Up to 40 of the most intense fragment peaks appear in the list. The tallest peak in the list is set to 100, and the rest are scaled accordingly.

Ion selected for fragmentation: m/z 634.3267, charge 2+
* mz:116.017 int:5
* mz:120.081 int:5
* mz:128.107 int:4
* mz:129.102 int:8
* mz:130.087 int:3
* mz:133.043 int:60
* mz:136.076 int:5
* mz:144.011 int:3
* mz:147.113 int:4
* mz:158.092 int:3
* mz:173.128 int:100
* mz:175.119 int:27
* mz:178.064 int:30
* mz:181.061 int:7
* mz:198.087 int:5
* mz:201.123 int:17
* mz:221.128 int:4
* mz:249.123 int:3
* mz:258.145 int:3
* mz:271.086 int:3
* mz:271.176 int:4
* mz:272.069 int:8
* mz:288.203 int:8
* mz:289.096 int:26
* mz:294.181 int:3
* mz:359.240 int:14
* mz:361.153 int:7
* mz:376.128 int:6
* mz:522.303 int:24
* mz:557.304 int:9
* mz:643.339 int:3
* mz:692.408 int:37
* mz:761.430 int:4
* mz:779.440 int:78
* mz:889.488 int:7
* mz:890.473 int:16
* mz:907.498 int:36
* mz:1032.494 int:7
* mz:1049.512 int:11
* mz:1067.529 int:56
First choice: SIC(+57.02)QSGLYALR
Confidence: very strong
Mods: carbamidomethylation on C3 | Theoretical neutral mass: 1266.6391 Da | Precursor mass error: -0.2 ppm | Share of listed intensity explained: 83% | Backbone bonds with an ion: 8 of 10 | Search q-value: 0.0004 | Neutral mass: 1266.639 Da | Residues whose order the peaks leave open: S1-I2, G6-L7
Identified fragments:
| m/z | ion |
|---|---|
| 133.043 | C(cam) immonium |
| 136.076 | Y immonium |
| 158.092 | y1-NH3 |
| 173.128 | a2 |
| 175.119 | y1 |
| 201.123 | b2 |
| 258.145 | internal-SGL |
| 271.176 | y2-NH3 |
| 288.203 | y2 |
| 289.096 | internal-C(+57.02)Q |
| 359.240 | y3 |
| 361.153 | b3 |
| 376.128 | internal-C(+57.02)QS |
| 522.303 | y4 |
| 692.408 | y6 |
| 761.430 | y7-H2O |
| 779.440 | y7 |
| 889.488 | y8-H2O |
| 890.473 | y8-NH3 |
| 907.498 | y8 |
| 1049.512 | y9-H2O |
| 1067.529 | y9 |

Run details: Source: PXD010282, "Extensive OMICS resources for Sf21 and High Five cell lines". Organisms in this study: Spodoptera frugiperda and Trichoplusia ni. Experimental condition: strain: Sf21; material: cells; extract: tryptic peptides, high pH reversed-phase prefractionated; method: MaxQuant Andromeda peak list, HCD FTMS. Digestion enzyme: trypsin. Note that fragments of known charge are reported as if singly charged.